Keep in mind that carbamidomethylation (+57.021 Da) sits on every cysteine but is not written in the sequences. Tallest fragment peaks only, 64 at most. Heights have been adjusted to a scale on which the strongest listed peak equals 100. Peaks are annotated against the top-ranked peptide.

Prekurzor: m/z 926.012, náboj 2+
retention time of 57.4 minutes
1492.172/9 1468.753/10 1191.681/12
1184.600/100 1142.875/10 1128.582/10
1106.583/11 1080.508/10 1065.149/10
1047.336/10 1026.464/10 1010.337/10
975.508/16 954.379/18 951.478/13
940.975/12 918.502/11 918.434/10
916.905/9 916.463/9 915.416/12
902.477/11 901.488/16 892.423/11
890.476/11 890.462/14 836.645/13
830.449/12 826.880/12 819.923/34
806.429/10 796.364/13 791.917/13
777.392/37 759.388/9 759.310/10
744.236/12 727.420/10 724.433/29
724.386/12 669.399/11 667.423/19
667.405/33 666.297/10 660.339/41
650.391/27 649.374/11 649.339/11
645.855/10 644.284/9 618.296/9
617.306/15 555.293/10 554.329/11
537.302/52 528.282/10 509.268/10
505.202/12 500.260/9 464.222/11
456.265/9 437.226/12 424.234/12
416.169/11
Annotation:
464.22 → y4
660.34 → y6 +PV
830.45 → y8 +GL
901.49 → y9 +A
1184.60 → y12 +GPE
649.34 → y13++ +I
1468.75 → y15 +GN
819.92 → y17++ +GL
554.33 → b6
667.41 → b7 +I
724.43 → b8 +G
1191.68 → b13
555.29 → y11-H2O++
537.30 → b6-NH3
650.39 → b7-NH3
Proposed sequence: VLGLGNIGPEAGLPVMEGK - 99%
PTMs: none
Calculated monoisotopic mass: 1849.9972 Da
Matched intensity: 41%
Bonds covered: 9 of 18
Source protein: NAD-dependent malic enzyme (NEF87_004180, A0ABY6HWL1)
Location: 87-105
Organism: Candidatus Lokiarchaeum
Neutral mass: 1850.009 Da
Order taken from the database: V1-L2, G3-L4, G5-N6, P9-E10, G12-L13, P14-V15, M16-K19

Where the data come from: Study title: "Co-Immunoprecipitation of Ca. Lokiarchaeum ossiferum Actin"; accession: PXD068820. Derived from Candidatus Lokiarchaeum ossiferum. Recorded for this sample: material: formaldehyde-crosslinked cell lysate; treatment: IgG beads (control); extract: immunoprecipitation, on-bead digest. The protease used was trypsin. The instrument in this experiment was timsTOF HT.